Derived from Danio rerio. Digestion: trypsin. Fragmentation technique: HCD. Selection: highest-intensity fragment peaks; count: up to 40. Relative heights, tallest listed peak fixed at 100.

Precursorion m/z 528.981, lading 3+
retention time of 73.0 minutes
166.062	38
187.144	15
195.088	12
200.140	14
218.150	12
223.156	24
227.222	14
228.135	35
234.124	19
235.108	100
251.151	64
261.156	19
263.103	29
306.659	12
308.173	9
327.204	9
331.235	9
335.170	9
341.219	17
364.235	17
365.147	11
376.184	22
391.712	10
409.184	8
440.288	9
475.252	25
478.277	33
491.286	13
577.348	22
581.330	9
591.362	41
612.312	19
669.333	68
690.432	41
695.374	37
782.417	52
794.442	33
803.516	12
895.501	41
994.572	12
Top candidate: IHINLVIIGHVDGGK (prob. 99%)
Modifications: none | Elemental formula: C72H121N21O19 | Monoisotopic mass: 1583.9148 Da | Explained intensity: 65% | Cleavages seen: 12 of 14 | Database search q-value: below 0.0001 | Protein: Elongation factor 1-alpha (eef1a1l3, Q7ZWA1) | Species: Danio rerio
Matched peaks: 669.333 = y7 | 251.151 = b2 | 782.417 = y8 | 895.501 = y9 | 690.432 = b6 | 591.362 = b5 | 228.135 = internal IN | 478.277 = b4 | 475.252 = y5 | 223.156 = a2 | 376.184 = y4 | 261.156 = y3 | 612.312 = y6 | 341.219 = internal INL | 364.235 = b3 | 200.140 = internal IN-CO | 491.286 = y14+++ | 195.088 = internal GH | 994.572 = y10 | 306.659 = y6++ | 803.516 = b7 | 391.712 = y8++ | 327.204 = internal NLV | 308.173 = internal IGH | 335.170 = y7++ | 440.288 = internal INLV | 409.184 = internal GHVD